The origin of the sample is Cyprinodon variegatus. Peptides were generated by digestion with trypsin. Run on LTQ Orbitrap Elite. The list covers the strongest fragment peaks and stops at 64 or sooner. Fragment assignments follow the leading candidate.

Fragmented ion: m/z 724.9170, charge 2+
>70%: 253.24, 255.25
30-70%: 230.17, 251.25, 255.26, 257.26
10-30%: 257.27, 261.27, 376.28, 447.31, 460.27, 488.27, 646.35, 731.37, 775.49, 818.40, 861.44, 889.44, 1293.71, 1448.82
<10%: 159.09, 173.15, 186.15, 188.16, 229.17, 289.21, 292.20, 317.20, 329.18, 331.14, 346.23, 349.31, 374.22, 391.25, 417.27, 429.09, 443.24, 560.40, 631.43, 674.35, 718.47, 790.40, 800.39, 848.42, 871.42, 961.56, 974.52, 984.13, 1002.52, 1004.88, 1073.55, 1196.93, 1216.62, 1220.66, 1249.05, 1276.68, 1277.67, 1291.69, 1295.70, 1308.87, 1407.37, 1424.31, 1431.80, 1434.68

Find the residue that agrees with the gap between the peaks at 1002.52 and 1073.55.
Observed difference: 71.03. Matching residue: alanine (A). Residue mass: 71.04.

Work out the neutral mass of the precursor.
It is 1447.819 Da, since (m/z − 1.00728) × 2 gives that value.

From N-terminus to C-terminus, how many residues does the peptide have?
10 residues in total.

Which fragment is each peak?
- 376.28: y1
- 447.31: y2
- 560.40: y3
- 631.43: y4
- 718.47: y5
- 775.49: y6
- 961.56: y7
- 317.20: b1
- 374.22: b2
- 488.27: b3
- 674.35: b4
- 731.37: b5
- 818.40: b6
- 889.44: b7
- 1002.52: b8
- 1073.55: b9
- 800.39: b6-H2O
- 289.21: a1
- 346.23: a2
- 460.27: a3
- 646.35: a4
- 790.40: a6
- 861.44: a7
- 974.52: a8
- 1448.82: p
- 329.18: GSAI internal
- 331.14: WGS internal
- 159.09: imm(W)
- 230.17: tag ion

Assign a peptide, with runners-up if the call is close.
(tmt)-SGNWGSAIAK(tmt)
Reliability: near certain, 99%

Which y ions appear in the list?
y1, y2, y3, y4, y5, y6 and y7.

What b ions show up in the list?
b1, b2, b3, b4, b5, b6, b7, b8 and b9.